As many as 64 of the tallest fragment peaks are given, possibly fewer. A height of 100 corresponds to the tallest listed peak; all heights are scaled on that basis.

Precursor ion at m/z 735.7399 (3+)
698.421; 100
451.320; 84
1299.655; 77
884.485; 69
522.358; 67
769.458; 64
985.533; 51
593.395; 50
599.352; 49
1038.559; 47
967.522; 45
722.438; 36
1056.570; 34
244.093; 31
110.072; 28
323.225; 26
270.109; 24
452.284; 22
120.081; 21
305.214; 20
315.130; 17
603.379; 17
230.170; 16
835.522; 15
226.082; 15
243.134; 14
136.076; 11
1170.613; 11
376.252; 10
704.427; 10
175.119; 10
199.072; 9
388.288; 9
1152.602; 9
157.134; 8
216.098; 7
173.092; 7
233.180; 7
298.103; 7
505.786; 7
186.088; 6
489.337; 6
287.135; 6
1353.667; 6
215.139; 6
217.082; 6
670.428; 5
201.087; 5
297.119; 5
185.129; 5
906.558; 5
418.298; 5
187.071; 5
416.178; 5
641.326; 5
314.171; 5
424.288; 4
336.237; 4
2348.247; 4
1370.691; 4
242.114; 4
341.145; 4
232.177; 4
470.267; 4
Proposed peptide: [TMTpro]-FFVADTANEALEAAK[TMTpro] - 0.99
Elemental formula: C88[13C]14H159N19[15N]4O30
Monoisotopic mass: 2204.1974 Da
Mass error: +0.2 ppm
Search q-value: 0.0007
Protein match: Succinate--CoA ligase [GDP-forming] subunit beta, mitochondrial (SUCLG2, Q96I99)
Position in protein: 59-73
Taxon: Homo sapiens
Stretches of unproven order: none
Interpreted peaks:
451.320  y1+
522.358  y2+
593.395  y3+
722.438  y4+
835.522  y5+
906.558  y6+
452.284  b1+
599.352  b2+
698.421  b3+
769.458  b4+
884.485  b5+
985.533  b6+
1056.570  b7+
1170.613  b8+
1299.655  b9+
1370.691  b10+
704.427  y4-H2O+
967.522  b6-H2O+
1038.559  b7-H2O+
1152.602  b8-H2O+
1353.667  b10-NH3+
424.288  a1+
670.428  a3+
157.134  internal AL-CO
173.092  internal TA
185.129  internal AL
186.088  internal AN
187.071  internal AD
199.072  internal DT-H2O
201.087  internal EA
215.139  internal LE-CO
216.098  internal NE-CO
217.082  internal DT
226.082  internal NE-H2O
243.134  internal LE
244.093  internal NE
287.135  internal TAN
297.119  internal ANE-H2O
314.171  internal EAL
315.130  internal ANE
416.178  internal TANE
120.081  imm(F)
305.214  intact tag

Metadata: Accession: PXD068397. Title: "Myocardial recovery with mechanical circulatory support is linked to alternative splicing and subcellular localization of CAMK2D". Origin (species): Homo sapiens. Proteins were digested with trypsin. MS used: Q Exactive HF-X. The software merged each recognised isotope cluster into one peak at charge 1.